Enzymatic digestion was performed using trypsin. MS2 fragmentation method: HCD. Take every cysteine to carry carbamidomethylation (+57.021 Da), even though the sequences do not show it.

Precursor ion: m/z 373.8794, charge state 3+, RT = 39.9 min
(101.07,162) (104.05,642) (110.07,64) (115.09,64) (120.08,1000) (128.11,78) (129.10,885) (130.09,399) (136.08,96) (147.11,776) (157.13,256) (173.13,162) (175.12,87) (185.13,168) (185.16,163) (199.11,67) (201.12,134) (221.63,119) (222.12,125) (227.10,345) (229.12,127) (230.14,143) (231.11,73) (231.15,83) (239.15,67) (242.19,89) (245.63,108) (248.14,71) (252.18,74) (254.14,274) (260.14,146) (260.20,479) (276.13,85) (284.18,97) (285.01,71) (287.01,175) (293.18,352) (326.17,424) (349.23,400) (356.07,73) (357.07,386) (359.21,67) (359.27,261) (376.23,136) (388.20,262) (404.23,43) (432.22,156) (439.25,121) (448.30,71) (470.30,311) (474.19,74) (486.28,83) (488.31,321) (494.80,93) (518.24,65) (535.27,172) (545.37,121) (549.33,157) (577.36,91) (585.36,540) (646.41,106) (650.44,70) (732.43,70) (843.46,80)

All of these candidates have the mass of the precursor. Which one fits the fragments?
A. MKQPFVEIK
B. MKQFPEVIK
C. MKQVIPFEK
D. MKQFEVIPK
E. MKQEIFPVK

B fits best. Matched b and y ions by option: 7 for A, 11 for B, 5 for C, 8 for D and 5 for E.

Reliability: confident
Assignments:
147.11 y1
260.20 y2
359.27 y3
488.31 y4
585.36 y5
293.18 y5^2+
732.43 y6
494.80 y8^2+
260.14 b2
388.20 b3
535.27 b4
129.10 y1-H2O
130.09 y1-NH3
242.19 y2-H2O
470.30 y4-H2O
284.18 y5-H2O^2+
843.46 y7-NH3
486.28 y8-NH3^2+
518.24 b4-NH3
199.11 int. PE-CO
201.12 int. EV-CO
227.10 int. PE
229.12 int. EV
248.14 int. QF-CO
276.13 int. QF
326.17 int. PEV
404.23 int. KQF
439.25 int. PEVI
101.07 imm. Q
104.05 imm. M
120.08 imm. F